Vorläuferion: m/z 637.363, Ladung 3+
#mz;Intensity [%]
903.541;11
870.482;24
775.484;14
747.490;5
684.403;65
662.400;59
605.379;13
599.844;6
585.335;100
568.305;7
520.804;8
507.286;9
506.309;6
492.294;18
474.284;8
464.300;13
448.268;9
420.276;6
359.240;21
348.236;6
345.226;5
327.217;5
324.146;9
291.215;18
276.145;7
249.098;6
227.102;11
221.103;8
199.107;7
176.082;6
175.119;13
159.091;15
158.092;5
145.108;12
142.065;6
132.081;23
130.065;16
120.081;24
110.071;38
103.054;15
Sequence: (itraq4)-VTFLGLQHWVPELAR (almost certain)
Modified residues: an iTRAQ 4-plex tag on the N-terminus
Elemental formula: C88[13C]3H140N23[15N]O21
Theoretical neutral mass: 1909.0696 Da
Matched intensity: 78%
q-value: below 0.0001
Protein match: Lactadherin (MFGE8, Q08431)
Residues: 93-107
Neutral mass: 1909.067 Da
Order not shown by the fragments: V1-T2, P11-E12, L13-A14
Assigned peaks: 585.335 (y5+); 684.403 (y6+); 662.400 (b5+); 110.071 (H immonium); 120.081 (F immonium); 870.482 (y7+); 359.240 (y3+); 492.294 (b3+); 159.091 (W immonium); 775.484 (b6+); 464.300 (a3+); 175.119 (y1+); 605.379 (b4+); 145.108 (tag ion); 227.102 (internal PE); 903.541 (b7+); 324.146 (internal HW); 474.284 (b3-H2O+); 520.804 (b8++); 568.305 (y9++); 199.107 (internal PE-CO); 345.226 (b2+); 747.490 (a6+); 158.092 (y1-NH3+); 327.217 (b2-H2O+)

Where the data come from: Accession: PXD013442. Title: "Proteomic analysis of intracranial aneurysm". organism=Homo sapiens. Pooled tissue disrupted in liquid nitrogen, lysed in 0.5% SDS/100 mM TEAB, BCA assay; serum pooled and depleted with MARS-14 column; iTRAQ labelling; LC-MS/MS on LTQ Orbitrap. Sample details: material: brain vessel tissue; groups in itraq mix: control and three intracranial aneurysm subgroups (pooled). Protease: trypsin. MS2 spectra: HCD, acquired on LTQ Orbitrap.